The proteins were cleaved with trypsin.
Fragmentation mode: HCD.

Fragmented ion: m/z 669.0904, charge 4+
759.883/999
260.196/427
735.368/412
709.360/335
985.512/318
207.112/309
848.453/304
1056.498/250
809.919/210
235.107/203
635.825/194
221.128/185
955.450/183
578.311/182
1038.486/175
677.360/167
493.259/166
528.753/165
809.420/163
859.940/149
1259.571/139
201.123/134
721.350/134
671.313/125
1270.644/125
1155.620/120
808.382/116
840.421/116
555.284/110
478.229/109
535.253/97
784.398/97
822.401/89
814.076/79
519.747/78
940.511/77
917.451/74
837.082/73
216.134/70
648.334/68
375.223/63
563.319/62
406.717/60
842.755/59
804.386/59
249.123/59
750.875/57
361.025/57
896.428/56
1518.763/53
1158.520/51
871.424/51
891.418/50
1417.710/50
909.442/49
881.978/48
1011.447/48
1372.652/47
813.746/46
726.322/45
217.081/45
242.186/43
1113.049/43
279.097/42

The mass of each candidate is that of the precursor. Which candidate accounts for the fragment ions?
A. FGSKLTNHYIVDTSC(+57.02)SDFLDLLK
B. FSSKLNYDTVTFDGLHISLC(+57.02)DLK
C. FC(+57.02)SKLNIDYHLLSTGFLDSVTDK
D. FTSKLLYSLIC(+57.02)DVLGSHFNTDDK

B.

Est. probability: 0.99
Fragment annotation: 201.123 [internal TV], 207.112 [a2], 216.134 [internal SK], 217.081 [internal DT], 221.128 [internal TF-28], 235.107 [b2], 242.186 [y2-18], 249.123 [internal TF], 260.196 [y2], 279.097 [internal YD], 375.223 [y3], 478.229 [b8^2+], 493.259 [y8^2+], 519.747 [b9-18^2+], 528.753 [b9^2+], 535.253 [y4], 563.319 [b5], 578.311 [y10^2+], 635.825 [y11^2+], 648.334 [y5], 677.360 [b6], 709.360 [y12^2+], 735.368 [y6], 750.875 [y13-18^2+], 759.883 [y13^2+], 809.420 [y14^2+], 809.919 [y14^2+ isotope], 813.746 [y21^3+], 814.076 [y21^3+ isotope], 840.421 [b7], 842.755 [y22^3+], 848.453 [y7], 859.940 [y15^2+], 917.451 [y16^2+], 955.450 [b8], 985.512 [y8], 1038.486 [b9-18], 1056.498 [b9], 1155.620 [y10], 1270.644 [y11], 1417.710 [y12], 1518.763 [y13]